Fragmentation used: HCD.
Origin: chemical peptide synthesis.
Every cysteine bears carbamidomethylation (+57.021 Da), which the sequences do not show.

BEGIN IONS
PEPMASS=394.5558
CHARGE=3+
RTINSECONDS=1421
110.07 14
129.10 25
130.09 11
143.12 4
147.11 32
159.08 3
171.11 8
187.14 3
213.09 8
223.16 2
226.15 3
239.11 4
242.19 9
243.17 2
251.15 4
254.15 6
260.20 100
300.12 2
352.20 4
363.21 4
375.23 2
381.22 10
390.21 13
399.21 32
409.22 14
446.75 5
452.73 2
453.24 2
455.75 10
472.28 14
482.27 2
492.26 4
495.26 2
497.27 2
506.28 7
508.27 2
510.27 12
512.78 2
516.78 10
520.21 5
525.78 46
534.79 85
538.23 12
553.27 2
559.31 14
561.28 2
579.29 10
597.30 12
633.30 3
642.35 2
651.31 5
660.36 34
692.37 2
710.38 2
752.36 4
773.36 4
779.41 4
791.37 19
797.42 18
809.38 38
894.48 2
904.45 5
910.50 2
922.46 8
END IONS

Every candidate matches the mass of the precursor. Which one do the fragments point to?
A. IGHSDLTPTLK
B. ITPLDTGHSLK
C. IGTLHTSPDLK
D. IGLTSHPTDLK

Which one? C, IGTLHTSPDLK. Matched b and y fragment ions: 6 for A, 5 for B, 15 for C and 11 for D.

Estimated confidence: 99%
Ions assigned:
| m/z | ion |
|---|---|
| 260.20 | y2 |
| 534.79 | y10 2+ |
| 525.78 | y10-H2O 2+ |
| 660.36 | y6 |
| 399.21 | y7 2+ |
| 147.11 | y1 |
| 129.10 | y1-H2O |
| 797.42 | y7 |
| 409.22 | internal GTLH |
| 472.28 | y4 |
| 110.07 | imm(H) |
| 559.31 | y5 |
| 390.21 | y7-H2O 2+ |
| 130.09 | y1-NH3 |
| 455.75 | y8 2+ |
| 242.19 | y2-H2O |
| 922.46 | b9 |
| 213.09 | internal PD |
| 171.11 | b2 |
| 506.28 | y9 2+ |
| 254.15 | b3-H2O |
| 446.75 | y8-H2O 2+ |
| 904.45 | b9-H2O |
| 779.41 | y7-H2O |
| 352.20 | internal TLH |
| 251.15 | internal LH |
| 239.11 | internal HT |
| 143.12 | a2 |
| 159.08 | internal GT |
| 710.38 | b7 |
| 497.27 | y9-H2O 2+ |
| 692.37 | b7-H2O |
| 452.73 | b9-H2O 2+ |
| 375.23 | y3 |
| 910.50 | y8 |
| 300.12 | internal SPD |
| 243.17 | y2-NH3 |
| 223.16 | internal LH-CO |